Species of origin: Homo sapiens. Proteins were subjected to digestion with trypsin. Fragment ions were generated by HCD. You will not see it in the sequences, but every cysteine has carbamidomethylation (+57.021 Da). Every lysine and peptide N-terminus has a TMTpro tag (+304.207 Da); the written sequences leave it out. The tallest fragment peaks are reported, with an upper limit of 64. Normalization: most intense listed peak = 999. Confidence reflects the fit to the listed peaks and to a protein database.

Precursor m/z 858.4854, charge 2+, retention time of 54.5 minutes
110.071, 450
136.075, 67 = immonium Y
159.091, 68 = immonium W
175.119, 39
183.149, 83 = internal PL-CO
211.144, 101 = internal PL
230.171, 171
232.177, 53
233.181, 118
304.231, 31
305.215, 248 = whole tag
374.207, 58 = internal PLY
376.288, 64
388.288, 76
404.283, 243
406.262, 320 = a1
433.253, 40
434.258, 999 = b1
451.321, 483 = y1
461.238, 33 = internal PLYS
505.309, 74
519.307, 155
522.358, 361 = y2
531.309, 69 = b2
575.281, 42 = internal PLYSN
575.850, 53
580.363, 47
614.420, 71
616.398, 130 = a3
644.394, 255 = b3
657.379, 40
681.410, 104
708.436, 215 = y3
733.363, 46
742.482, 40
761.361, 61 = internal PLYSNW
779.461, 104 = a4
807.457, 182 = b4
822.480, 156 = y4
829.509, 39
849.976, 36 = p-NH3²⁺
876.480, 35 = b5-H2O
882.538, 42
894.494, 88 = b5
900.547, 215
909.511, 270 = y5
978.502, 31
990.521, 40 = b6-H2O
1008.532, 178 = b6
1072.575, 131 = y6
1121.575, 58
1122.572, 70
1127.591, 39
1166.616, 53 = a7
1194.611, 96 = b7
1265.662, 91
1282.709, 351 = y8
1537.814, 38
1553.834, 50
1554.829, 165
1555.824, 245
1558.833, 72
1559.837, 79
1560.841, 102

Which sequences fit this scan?
1. EPLYSNWAK | 99%

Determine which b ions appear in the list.
b1, b2, b3, b4, b5, b6 and b7.

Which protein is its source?
Kinesin-like protein KIF1B (KIF1B, O60333), residues 1712 to 1720.

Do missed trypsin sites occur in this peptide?
No, none.

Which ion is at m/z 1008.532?
m/z 1008.532, ion b6, the first 6 residues (EPLYSN), charge 1+.